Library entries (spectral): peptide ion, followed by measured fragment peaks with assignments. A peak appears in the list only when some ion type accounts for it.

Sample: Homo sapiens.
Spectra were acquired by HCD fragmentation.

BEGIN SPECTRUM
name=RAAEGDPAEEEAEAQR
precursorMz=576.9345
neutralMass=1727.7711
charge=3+
Mz 600.275; y 100; annotation b6,
Mz 768.365; y 38; annotation b8,
Mz 574.296; y 37; annotation y5,
Mz 703.339; y 29; annotation y6,
Mz 832.380; y 29; annotation y7,
Mz 503.258; y 25; annotation y4,
Mz 374.215; y 24; annotation y3,
Mz 897.407; y 23; annotation b9,
Mz 961.424; y 21; annotation y8,
Mz 349.168; y 13; annotation b7^2,
Mz 241.082; y 11; annotation int EE-H2O,
Mz 259.093; y 10; annotation int EE,
Mz 175.120; y 10; annotation y1,
Mz 740.372; y 9; annotation a8,
Mz 298.141; y 7; annotation int PAE,
Mz 1026.453; y 6; annotation b10,
Mz 582.268; y 6; annotation b6-H2O,
Mz 201.087; y 6; annotation int AE,
Mz 697.328; y 6; annotation b7,
Mz 583.254; y 6; annotation b6-NH3,
Mz 814.370; y 6; annotation y7-H2O,
Mz 449.209; y 5; annotation b9^2,
Mz 303.177; y 5; annotation y2,
Mz 384.688; y 5; annotation b8^2,
Mz 685.325; y 5; annotation y6-H2O,
Mz 169.098; y 5; annotation int PA,
Mz 1032.460; y 5; annotation y9,
Mz 943.411; y 5; annotation y8-H2O,
Mz 485.244; y 4; annotation b5,
Mz 869.416; y 4; annotation a9,
Mz 428.227; y 4; annotation b4
END SPECTRUM
Reliability: firm, 99%

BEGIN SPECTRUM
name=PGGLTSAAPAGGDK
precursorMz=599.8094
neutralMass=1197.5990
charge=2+
Mz 874.427; y 100; annotation y10,
Mz 544.273; y 96; annotation y6,
Mz 212.103; y 74; annotation b3,
Mz 297.193; y 73; annotation a4,
Mz 773.379; y 62; annotation y9,
Mz 325.187; y 48; annotation b4,
Mz 1101.557; y 38; annotation y13,
Mz 615.310; y 38; annotation y7,
Mz 155.082; y 36; annotation b2,
Mz 686.347; y 29; annotation y8,
Mz 408.224; y 25; annotation b5-H2O,
Mz 1044.532; y 23; annotation y12,
Mz 590.802; y 21; annotation p-H2O^2,
Mz 398.168; y 17; annotation int PAGGD,
Mz 376.183; y 14; annotation y4,
Mz 655.342; y 11; annotation b8,
Mz 526.262; y 10; annotation y6-H2O,
Mz 147.113; y 6; annotation y1,
Mz 987.511; y 6; annotation y11,
Mz 426.235; y 5; annotation b5,
Mz 127.087; y 5; annotation a2,
Mz 637.330; y 5; annotation b8-H2O,
Mz 495.256; y 4; annotation b6-H2O
END SPECTRUM
Reliability: firm, 99%

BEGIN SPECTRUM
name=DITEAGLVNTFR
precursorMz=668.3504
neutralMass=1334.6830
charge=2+
Mz 806.452; y 100; annotation y7,
Mz 877.489; y 86; annotation y8,
Mz 201.123; y 75; annotation a2,
Mz 636.346; y 41; annotation y5,
Mz 1107.579; y 38; annotation y10,
Mz 1006.532; y 35; annotation y9,
Mz 229.118; y 32; annotation b2,
Mz 537.280; y 29; annotation y4,
Mz 231.098; y 28; annotation int TE,
Mz 312.155; y 19; annotation b3-H2O,
Mz 203.103; y 16; annotation int TE-CO,
Mz 749.433; y 16; annotation y6,
Mz 441.199; y 15; annotation b4-H2O,
Mz 302.135; y 14; annotation int TEA,
Mz 330.166; y 13; annotation b3,
Mz 175.119; y 8; annotation y1,
Mz 423.235; y 6; annotation y3,
Mz 213.087; y 6; annotation int TE-H2O,
Mz 587.264; y 6; annotation b6,
Mz 322.188; y 6; annotation y2,
Mz 459.208; y 5; annotation b4,
Mz 120.081; y 5; annotation immonium F,
Mz 512.235; y 5; annotation b5-H2O,
Mz 569.258; y 5; annotation b6-H2O,
Mz 530.244; y 5; annotation b5,
Mz 520.253; y 4; annotation y4-NH3
END SPECTRUM
Reliability: firm, 99%

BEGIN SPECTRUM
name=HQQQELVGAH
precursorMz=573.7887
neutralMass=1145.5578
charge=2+
Mz 156.077; y 100; annotation y1,
Mz 110.072; y 84; annotation immonium H,
Mz 284.136; y 39; annotation y3,
Mz 266.125; y 33; annotation b2,
Mz 991.497; y 21; annotation b9,
Mz 249.098; y 21; annotation b2-NH3,
Mz 864.427; y 20; annotation y8-NH3,
Mz 863.439; y 18; annotation b7,
Mz 651.286; y 15; annotation b5,
Mz 764.372; y 15; annotation b6,
Mz 383.205; y 14; annotation y4,
Mz 920.461; y 12; annotation b8,
Mz 227.115; y 12; annotation y2,
Mz 881.444; y 10; annotation y8,
Mz 564.782; y 8; annotation p-H2O^2,
Mz 736.374; y 7; annotation a6,
Mz 522.243; y 7; annotation b4,
Mz 376.171; y 7; annotation b3-H2O,
Mz 240.098; y 6; annotation int QE-H2O,
Mz 1009.509; y 4; annotation y9,
Mz 248.115; y 3; annotation b2-H2O,
Mz 394.184; y 3; annotation b3,
Mz 496.293; y 3; annotation y5,
Mz 963.505; y 3; annotation a9,
Mz 846.413; y 3; annotation b7-NH3,
Mz 974.470; y 3; annotation b9-NH3,
Mz 753.387; y 3; annotation y7,
Mz 625.332; y 3; annotation y6,
Mz 257.125; y 3; annotation int QQ,
Mz 258.108; y 2; annotation int QE
END SPECTRUM
Reliability: firm, 99%

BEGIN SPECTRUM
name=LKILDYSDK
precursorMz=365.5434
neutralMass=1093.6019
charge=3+
Mz 129.103; y 100; annotation y1-H2O,
Mz 349.173; y 99; annotation y3,
Mz 136.076; y 91; annotation immonium Y,
Mz 199.181; y 88; annotation int IL-CO,
Mz 512.237; y 62; annotation y4,
Mz 147.113; y 53; annotation y1,
Mz 262.141; y 39; annotation y2,
Mz 627.265; y 36; annotation y5,
Mz 740.348; y 34; annotation y6,
Mz 470.300; y 27; annotation int KILD,
Mz 242.187; y 26; annotation b2,
Mz 491.267; y 24; annotation y8^2,
Mz 130.087; y 23; annotation y1-NH3,
Mz 355.271; y 21; annotation b3,
Mz 227.176; y 21; annotation int IL,
Mz 251.103; y 20; annotation int YS,
Mz 583.384; y 18; annotation b5,
Mz 853.431; y 14; annotation y7,
Mz 327.276; y 13; annotation a3,
Mz 482.759; y 11; annotation y8-NH3^2,
Mz 331.159; y 9; annotation y3-H2O,
Mz 256.621; y 9; annotation y4^2,
Mz 342.204; y 9; annotation int ILD,
Mz 337.261; y 9; annotation b3-H2O
END SPECTRUM
Reliability: firm, 99%